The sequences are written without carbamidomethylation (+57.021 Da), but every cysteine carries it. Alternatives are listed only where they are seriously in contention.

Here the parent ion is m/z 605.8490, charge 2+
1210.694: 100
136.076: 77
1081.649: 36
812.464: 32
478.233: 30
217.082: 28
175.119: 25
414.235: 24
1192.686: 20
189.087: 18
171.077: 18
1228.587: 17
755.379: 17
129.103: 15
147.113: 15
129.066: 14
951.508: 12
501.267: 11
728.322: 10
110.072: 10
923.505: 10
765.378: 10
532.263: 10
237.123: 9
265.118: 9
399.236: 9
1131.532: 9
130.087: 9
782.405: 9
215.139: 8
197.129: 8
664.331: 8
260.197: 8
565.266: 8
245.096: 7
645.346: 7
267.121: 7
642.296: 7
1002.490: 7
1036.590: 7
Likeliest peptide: EIRPIVEQAR
Confidence in the match: 90%
Intensity explained: 31% | Cleavages seen: 3 of 9 | Measured neutral mass: 1209.683 Da | Order taken from the database: I2-R3, P4-A9
Assignments: precursor (1210.69); y9 (1081.65); y7 (812.46); y1 (175.12); b3 (399.24); a2 (215.14); b9 (1036.59)

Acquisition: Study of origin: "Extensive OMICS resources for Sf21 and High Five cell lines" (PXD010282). Species listed for the study: Spodoptera frugiperda and Trichoplusia ni. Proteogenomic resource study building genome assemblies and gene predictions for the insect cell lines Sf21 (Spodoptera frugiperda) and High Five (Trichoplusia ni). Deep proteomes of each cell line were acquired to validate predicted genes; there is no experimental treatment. Sample details: strain: Sf21; material: cells; extract: tryptic peptides, high pH reversed-phase prefractionated; method: MaxQuant Andromeda peak list, HCD FTMS. Protease: trypsin. Fragment m/z values are singly charged equivalents where a charge could be assigned, and as recorded otherwise.